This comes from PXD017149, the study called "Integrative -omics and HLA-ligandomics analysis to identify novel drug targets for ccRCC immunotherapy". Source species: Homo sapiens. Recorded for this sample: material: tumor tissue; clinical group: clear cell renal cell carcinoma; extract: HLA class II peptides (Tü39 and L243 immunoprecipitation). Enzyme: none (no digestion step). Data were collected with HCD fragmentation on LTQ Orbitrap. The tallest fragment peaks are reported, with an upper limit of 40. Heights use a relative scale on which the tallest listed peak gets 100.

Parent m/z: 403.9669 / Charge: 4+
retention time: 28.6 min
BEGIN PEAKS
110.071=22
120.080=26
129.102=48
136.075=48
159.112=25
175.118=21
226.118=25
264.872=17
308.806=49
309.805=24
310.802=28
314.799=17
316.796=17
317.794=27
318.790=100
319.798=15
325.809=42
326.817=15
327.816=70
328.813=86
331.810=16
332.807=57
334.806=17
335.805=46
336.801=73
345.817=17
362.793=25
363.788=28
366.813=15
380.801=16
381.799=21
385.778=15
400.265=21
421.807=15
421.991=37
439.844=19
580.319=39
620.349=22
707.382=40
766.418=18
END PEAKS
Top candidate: EANKYQISVNKYR (0.90)
Modified residues: none; Elemental formula: C71H113N21O22; Theoretical neutral mass: 1611.8369 Da; Matched intensity: 10%; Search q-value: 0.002; Species: Homo sapiens; Residues whose order the peaks leave open: E1-I7, S8-V9, N10-Y12
Fragment annotation:
* 136.075 = immonium Y
* 175.118 = y1
* 580.319 = y4
* 766.418 = y6